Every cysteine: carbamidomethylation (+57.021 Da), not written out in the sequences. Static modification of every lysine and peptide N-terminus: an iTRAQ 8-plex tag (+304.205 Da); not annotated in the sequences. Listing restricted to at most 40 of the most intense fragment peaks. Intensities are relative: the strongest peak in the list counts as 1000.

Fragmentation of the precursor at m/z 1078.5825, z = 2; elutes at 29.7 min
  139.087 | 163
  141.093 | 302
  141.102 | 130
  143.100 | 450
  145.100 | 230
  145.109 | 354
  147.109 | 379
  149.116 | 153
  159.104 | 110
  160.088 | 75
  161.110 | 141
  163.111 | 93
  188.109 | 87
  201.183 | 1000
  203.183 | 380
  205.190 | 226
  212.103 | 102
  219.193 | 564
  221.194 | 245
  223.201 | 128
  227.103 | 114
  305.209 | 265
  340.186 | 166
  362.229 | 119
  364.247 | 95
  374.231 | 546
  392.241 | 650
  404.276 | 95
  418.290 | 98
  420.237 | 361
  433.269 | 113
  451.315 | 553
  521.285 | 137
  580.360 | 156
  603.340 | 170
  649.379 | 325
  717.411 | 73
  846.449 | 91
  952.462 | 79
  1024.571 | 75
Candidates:
1. DTPVELEFNQVEK: confident
Calculated mass: 2155.1622 Da | Explained intensity: 24% | Bonds covered: 6 of 12 | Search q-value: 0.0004
Explained peaks: 451.32 (y1), 580.36 (y2), 420.24 (b1), 521.29 (b2), 717.41 (b4), 846.45 (b5), 392.24 (a1), 305.21 (whole tag)

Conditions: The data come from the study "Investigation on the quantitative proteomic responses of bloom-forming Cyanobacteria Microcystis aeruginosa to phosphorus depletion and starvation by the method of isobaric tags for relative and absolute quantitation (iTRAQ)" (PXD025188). The sample was taken from Microcystis aeruginosa. Digestion: trypsin. Which instrument and fragmentation? Q Exactive HF and HCD.